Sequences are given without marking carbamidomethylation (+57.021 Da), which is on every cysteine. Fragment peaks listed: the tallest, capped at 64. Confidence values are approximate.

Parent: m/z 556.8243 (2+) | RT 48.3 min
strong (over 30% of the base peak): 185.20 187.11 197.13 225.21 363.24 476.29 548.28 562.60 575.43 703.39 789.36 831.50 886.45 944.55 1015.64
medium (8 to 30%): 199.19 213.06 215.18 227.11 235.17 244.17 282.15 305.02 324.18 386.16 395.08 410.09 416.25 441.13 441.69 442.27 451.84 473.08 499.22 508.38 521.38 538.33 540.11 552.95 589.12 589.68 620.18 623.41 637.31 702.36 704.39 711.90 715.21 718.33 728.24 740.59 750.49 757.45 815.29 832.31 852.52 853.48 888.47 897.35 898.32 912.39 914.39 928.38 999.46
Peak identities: 282.15 = b3, 363.24 = y3, 416.25 = y7++, 476.29 = y4, 508.38 = y9++, 521.38 = b5-NH3, 538.33 = b5, 548.28 = precursor-H2O++, 575.43 = y5, 637.31 = b6, 703.39 = y6, 704.39 = y6 iso1, 750.49 = b7, 831.50 = y7, 832.31 = y7 iso1, 944.55 = y8, 1015.64 = y9
Top hit: PALQQVLSTR
Confidence in the match: 0.99
Other possibilities: none close
Mods: none | Elemental formula: C48H85N15O15 | Precursor error: -0.8 ppm | Bonds covered: 7 of 9 | Taxon: Mus musculus | Precursor neutral mass: 1111.634 Da

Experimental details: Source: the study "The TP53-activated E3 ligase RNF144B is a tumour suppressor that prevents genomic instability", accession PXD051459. Taxonomy: Mus musculus. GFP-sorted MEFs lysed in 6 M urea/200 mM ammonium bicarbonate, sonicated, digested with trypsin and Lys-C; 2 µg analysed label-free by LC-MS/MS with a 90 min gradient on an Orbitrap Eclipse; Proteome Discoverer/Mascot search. Sample conditions: material: oncogene-expressing (E1A, HRas G12V) mouse embryonic fibroblasts; genotype: control shRNA (Renilla); medium: DMEM with 10% FBS. Proteolytic enzyme: trypsin. The mass spectrometer used was Orbitrap Eclipse, with HCD as the fragmentation method. Fragments were measured at unit resolution, so match them within 0.5 m/z.